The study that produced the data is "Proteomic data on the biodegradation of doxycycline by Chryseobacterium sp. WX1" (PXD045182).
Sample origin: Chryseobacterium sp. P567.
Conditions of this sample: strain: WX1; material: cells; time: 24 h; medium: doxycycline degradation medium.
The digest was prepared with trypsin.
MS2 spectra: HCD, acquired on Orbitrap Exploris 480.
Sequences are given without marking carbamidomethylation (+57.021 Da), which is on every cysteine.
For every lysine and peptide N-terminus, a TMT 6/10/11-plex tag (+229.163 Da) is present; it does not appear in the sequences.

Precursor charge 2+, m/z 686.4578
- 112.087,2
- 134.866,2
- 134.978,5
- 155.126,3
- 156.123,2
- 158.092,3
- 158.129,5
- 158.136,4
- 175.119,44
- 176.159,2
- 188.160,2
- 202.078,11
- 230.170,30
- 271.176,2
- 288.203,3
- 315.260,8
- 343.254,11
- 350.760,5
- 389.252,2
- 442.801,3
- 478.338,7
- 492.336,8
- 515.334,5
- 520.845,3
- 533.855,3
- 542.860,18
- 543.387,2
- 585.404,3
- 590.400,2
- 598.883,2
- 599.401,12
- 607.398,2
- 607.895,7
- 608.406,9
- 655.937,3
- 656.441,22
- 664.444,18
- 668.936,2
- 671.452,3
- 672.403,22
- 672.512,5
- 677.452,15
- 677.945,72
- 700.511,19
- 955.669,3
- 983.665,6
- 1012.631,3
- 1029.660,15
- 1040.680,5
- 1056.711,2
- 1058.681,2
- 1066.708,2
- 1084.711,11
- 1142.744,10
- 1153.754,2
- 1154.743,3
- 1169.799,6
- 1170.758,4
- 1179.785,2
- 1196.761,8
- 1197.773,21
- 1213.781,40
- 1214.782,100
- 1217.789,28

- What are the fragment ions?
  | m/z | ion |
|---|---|
| 175.119 | y1+ |
| 288.203 | y2+ |
| 389.252 | y3+ |
| 672.403 | y6+ |
| 1029.660 | y7+ |
| 515.334 | y7++ |
| 343.254 | b1+ |
| 700.511 | b2+ |
| 442.801 | b4++ |
| 983.665 | b5+ |
| 492.336 | b5++ |
| 1084.711 | b6+ |
| 542.860 | b6++ |
| 599.401 | b7++ |
| 158.092 | y1-NH3+ |
| 271.176 | y2-NH3+ |
| 1012.631 | y7-NH3+ |
| 1066.708 | b6-H2O+ |
| 533.855 | b6-H2O++ |
| 1179.785 | b7-H2O+ |
| 590.400 | b7-H2O++ |
| 315.260 | a1+ |
| 672.512 | a2+ |
| 955.669 | a5+ |
| 1056.711 | a6+ |
| 677.452 | precursor-H2O++ |
| 677.945 | precursor-NH3++ |
| 112.087 | Imm-R-NH3 |
| 230.170 | whole tag |

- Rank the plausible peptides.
  IKPSVTLR
Conf.: confident, 99%

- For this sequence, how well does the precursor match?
  The m/z calculates to 686.4580, so the error is -0.3 ppm.

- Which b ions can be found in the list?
  b1, b2, b4, b5, b6 and b7.

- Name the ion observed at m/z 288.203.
  What appears at m/z 288.203 is y2+, namely the last 2 residues (LR), charge 1+.